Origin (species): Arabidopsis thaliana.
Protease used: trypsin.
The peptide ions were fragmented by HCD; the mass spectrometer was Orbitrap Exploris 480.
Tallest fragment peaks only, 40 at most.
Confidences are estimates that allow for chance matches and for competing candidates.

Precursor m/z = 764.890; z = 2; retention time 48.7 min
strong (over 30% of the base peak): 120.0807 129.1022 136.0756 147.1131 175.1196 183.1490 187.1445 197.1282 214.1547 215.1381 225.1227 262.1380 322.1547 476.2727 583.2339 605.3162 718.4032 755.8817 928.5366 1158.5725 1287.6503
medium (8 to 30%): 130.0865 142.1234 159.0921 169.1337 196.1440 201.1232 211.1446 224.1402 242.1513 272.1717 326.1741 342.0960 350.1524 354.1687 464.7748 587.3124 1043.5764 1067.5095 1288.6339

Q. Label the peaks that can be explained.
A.
ion	m/z
y1 +K	147.1131
y2 +D	262.1380
y4 +TL	476.2727
y5 +E	605.3162
y6 +L	718.4032
y8 +PL	928.5366
y8(2+)	464.7748
y9 +D	1043.5764
y10 +D	1158.5725
y11 +E	1287.6503
b2 +QL	242.1513
y1-18	129.1022
y1-17	130.0865
y5-18	587.3124
b2-18	224.1402
b2-17	225.1227
b3-17	354.1687
b5-18	583.2339
a2	214.1547
prec-18(2+)	755.8817
internal-PL-28	183.1490
internal-TL-28	187.1445
internal-TL-18	197.1282
internal-PL	211.1446
internal-TL	215.1381
internal-DPL	326.1741

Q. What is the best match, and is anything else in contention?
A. QLEDDPLLETLDK, 99%

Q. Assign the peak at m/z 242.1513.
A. The signal at m/z 242.1513 is annotated b2: the first 2 residues (QL), charge 1+.

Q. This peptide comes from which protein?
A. (thale cress) hypothetical protein (AT9943_LOCUS11870, A0A7G2ES73), residues 268 to 280; it is shared, with other genes numbering 1.

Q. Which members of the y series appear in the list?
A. y1, y2, y4, y5, y6, y8, y9, y10 and y11.

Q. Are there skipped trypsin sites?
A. There are none.